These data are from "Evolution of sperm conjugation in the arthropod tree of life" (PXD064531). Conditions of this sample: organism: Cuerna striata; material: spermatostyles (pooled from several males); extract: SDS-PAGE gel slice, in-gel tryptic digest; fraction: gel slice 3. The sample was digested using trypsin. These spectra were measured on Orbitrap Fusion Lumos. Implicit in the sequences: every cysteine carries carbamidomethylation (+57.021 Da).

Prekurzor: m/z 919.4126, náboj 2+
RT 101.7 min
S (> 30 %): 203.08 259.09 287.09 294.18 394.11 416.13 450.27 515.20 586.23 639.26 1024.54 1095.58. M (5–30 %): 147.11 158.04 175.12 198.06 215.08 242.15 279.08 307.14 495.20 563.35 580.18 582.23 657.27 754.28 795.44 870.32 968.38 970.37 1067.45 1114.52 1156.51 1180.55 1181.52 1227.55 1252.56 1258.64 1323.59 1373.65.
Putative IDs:
  M(+15.99)MDADYASAATMLGVFK (0.50)
  MM(+15.99)DADYASAATMLGVFK (0.50)
These differ only in where the modification sits.
Peak assignments for the first candidate: b(3) at 394.11, y(4) at 450.27, y(11) at 1095.58, y(10) at 1024.54, y(2) at 294.18, b(2) at 279.08, y(5) at 563.35, y(1) at 147.11, y(7) at 795.44, y(12) at 1258.64, b(5) at 580.18, b(2)-CH4SO at 215.08